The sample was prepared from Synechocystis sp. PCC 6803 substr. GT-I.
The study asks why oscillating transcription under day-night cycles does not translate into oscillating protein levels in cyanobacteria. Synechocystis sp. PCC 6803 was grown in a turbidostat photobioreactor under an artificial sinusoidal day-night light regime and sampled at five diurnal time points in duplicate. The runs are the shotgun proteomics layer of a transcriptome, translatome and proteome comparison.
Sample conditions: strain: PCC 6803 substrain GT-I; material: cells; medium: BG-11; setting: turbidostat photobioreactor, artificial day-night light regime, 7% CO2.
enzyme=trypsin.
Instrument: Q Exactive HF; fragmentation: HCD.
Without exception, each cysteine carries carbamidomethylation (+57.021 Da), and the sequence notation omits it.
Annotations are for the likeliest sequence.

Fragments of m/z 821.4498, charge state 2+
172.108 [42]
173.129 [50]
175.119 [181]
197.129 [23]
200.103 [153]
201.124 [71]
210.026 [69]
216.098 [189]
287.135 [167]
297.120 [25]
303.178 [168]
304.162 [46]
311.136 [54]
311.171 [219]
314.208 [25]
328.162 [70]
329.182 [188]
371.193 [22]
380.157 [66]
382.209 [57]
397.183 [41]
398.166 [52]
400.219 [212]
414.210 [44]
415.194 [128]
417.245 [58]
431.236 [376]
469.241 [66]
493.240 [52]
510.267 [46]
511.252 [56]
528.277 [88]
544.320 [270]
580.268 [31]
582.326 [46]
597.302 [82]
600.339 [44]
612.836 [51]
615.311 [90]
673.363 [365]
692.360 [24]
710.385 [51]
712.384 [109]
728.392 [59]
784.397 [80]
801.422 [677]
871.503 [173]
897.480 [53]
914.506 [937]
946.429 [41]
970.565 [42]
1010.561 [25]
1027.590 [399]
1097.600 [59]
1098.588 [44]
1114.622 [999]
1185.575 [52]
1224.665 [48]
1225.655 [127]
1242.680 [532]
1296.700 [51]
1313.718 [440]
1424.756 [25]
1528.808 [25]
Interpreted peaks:
- y(1), 175.119
- y(2), 303.178
- y(3), 431.236
- y(4), 544.320
- y(5), 673.363
- y(6), 801.422
- y(7), 914.506
- y(8), 1027.590
- y(9), 1114.622
- y(10), 1242.680
- y(11), 1313.718
- y(13), 1528.808
- b(2), 201.124
- b(3), 329.182
- b(4), 400.219
- b(5), 528.277
- b(6), 615.311
- b(7), 728.392
- b(10), 1098.588
- y(3)-17, 414.210
- y(6)-17, 784.397
- y(7)-17, 897.480
- y(8)-17, 1010.561
- y(9)-17, 1097.600
- y(10)-18, 1224.665
- y(10)-17, 1225.655
- y(10)-18(2+), 612.836
- y(11)-17, 1296.700
- y(12)-17, 1424.756
- y(12)-18(2+), 712.384
- b(3)-18, 311.171
- b(4)-18, 382.209
- b(5)-18, 510.267
- b(5)-17, 511.252
- b(6)-18, 597.302
- b(7)-18, 710.385
- a(2), 173.129
- QA-28 internal, 172.108
- QA internal, 200.103
- SQ internal, 216.098
- SQA internal, 287.135
- SLL internal, 314.208
- QAQ internal, 328.162
- LQE internal, 371.193
- SQAQ internal, 415.194
What it could be:
- ISQAQSLLQEIQQR	firm, 99%
Monoisotopic mass: 1640.8846 Da
Precursor mass error: +0.3 ppm
Protein match: Sll0162 protein (sll0162, Q55564)
Taxon: Synechocystis sp.